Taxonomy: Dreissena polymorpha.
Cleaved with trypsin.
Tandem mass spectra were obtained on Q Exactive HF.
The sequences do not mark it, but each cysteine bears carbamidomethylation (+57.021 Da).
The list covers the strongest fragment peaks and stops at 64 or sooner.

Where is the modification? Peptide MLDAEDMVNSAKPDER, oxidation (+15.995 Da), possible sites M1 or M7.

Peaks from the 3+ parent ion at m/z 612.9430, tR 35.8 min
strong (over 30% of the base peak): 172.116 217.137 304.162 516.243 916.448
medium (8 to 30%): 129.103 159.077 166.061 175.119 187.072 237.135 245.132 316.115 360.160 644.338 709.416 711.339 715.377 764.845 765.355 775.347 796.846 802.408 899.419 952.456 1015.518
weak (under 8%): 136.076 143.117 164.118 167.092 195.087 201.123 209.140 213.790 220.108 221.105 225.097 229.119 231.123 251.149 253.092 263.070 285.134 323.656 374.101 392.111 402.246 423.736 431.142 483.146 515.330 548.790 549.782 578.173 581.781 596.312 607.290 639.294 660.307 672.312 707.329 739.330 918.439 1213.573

The site is M7, that is, MLDAEDM[Oxidation]VNSAKPDER. The assignment to M7 agrees with b2 at 245.132, b3 at 360.160 and y14²⁺ at 796.846, while the assignment to M1 does not.

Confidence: 0.99
Fragment matches:
159.077: int. SA
175.119: y1
187.072: int. DA
201.123: int. LD-CO
217.137: a2
229.119: int. LD
245.132: b2
263.070: int. DM[Oxidation]
304.162: y2
316.115: int. DAE
360.160: b3
374.101: int. EDM[Oxidation]-H2O
392.111: int. EDM[Oxidation]
431.142: int. DAED
516.243: y4
549.782: y10-CH4SO²⁺
581.781: y10²⁺
639.294: y11²⁺
644.338: y5
715.377: y6
739.330: y13²⁺
764.845: y14-CH4SO²⁺
796.846: y14²⁺
802.408: y7
899.419: y8-NH3
916.448: y8
1015.518: y9